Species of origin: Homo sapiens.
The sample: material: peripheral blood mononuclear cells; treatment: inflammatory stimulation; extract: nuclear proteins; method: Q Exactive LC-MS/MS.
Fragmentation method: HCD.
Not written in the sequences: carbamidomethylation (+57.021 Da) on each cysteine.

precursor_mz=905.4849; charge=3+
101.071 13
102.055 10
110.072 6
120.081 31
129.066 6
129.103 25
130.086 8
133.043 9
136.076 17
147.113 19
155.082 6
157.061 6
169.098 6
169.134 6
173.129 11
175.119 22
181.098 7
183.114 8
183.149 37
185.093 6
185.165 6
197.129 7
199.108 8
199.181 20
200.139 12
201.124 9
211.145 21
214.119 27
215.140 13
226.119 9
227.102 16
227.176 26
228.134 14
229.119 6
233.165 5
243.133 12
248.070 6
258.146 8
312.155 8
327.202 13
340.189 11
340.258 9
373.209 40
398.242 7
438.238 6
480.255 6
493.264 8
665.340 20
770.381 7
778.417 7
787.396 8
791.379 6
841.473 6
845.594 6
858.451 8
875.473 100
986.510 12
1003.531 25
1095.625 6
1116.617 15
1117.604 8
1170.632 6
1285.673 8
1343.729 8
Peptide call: VNLAQNFVGSNNINLLQPIGQFGTR (confidence 0.99)
Molecular formula: C120H192N36O36 | Matched intensity: 41% | Bonds covered: 12 of 24 | From protein: DNA topoisomerase 2-beta (TOP2B, Q02880) | Organism: Homo sapiens | Precursor neutral mass: 2713.433 Da | Residues the ladder does not order: V1-N2, Q5-F7, V8-I13, N14-L15, G20-Q21, F22-T24
Explained peaks:
y8+: 875.47
immonium F: 120.08
b2+: 214.12
y9+: 1003.53
y1+: 175.12
y6+: 665.34
y10+: 1116.62
immonium Q: 101.07
b3+: 327.20
y9-NH3+: 986.51
y12+: 1343.73
y8-NH3+: 858.45
b7+: 787.40
y9-H2O++: 493.26
y7+: 778.42
b4+: 398.24
b7-NH3+: 770.38
y8++: 438.24
y4+: 480.26